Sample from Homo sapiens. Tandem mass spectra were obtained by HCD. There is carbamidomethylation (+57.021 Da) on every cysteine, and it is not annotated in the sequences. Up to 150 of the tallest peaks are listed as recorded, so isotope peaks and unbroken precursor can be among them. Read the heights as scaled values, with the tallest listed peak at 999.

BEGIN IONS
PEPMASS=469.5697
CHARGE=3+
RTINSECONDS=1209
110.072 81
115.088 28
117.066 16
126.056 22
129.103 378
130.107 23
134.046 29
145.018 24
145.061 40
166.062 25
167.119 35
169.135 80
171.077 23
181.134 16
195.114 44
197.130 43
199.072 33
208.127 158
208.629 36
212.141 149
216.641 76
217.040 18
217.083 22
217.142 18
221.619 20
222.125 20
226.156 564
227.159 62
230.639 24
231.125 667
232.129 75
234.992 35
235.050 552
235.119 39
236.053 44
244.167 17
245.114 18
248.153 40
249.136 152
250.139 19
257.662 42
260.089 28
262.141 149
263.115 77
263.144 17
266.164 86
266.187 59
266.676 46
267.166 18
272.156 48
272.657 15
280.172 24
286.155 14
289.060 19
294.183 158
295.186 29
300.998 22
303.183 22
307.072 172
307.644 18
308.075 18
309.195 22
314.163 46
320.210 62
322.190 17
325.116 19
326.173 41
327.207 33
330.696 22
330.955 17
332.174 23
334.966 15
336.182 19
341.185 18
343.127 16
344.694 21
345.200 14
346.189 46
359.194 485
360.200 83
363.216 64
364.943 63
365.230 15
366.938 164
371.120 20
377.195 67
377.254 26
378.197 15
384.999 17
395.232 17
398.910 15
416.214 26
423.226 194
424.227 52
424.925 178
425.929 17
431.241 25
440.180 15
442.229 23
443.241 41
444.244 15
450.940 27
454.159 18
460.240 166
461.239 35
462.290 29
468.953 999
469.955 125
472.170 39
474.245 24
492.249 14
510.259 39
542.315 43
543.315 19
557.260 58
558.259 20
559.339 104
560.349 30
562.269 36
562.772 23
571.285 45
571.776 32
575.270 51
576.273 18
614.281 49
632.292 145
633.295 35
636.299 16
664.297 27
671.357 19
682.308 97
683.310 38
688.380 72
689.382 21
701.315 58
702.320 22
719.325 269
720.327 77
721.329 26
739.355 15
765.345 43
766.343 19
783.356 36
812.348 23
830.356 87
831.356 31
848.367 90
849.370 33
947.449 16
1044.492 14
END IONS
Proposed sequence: KHPPVESGDTPKD
Probability correct: 99%
Could also be: -
Calculated mass: 1405.6838 Da | Bonds covered: 11 of 12 | Taxon: Homo sapiens | Residues the ladder does not order: K1-H2
Fragment ions:
359.19  y3
719.33  y7
423.23  internal-PPVE
460.24  y4
294.18  internal-PPV
249.14  b2-NH3
262.14  y2
632.29  y6
559.34  b5
848.37  y8
830.36  y8-H2O
266.16  b2
360.20  y3 isotope
110.07  immonium H
720.33  y7 isotope
688.38  b6
363.22  b3
557.26  y5-H2O
701.32  y7-H2O
424.23  internal-PPVE isotope
575.27  y5
614.28  y6-H2O
346.19  b3-NH3
542.32  b5-NH3
443.24  b4-NH3
326.17  internal-PVE
248.15  b2-H2O
510.26  internal-PPVES
562.27  y11-H2O^2+
633.30  y6 isotope
461.24  y4 isotope
849.37  y8 isotope
831.36  y8-H2O isotope
134.05  y1
295.19  internal-PPV isotope
260.09  internal-SGD
721.33  y7 2nd isotope
431.24  internal-HPPV
230.64  b4^2+
280.17  b5^2+
562.77  y11-H2O^2+ isotope
332.17  internal-HPP
442.23  y4-H2O
702.32  y7-H2O isotope
689.38  b6 isotope
344.69  b6^2+
558.26  y5-H2O isotope
222.13  b4-NH3^2+
221.62  y4-H2O^2+
250.14  b2-NH3 isotope
336.18  b6-NH3^2+
543.32  b5-NH3 isotope
671.36  b6-NH3
576.27  y5 isotope
245.11  y2-NH3
267.17  b2 isotope
341.19  y3-H2O
307.64  y6-H2O^2+
263.14  y2 isotope
444.24  b4-NH3 isotope
1044.49  y10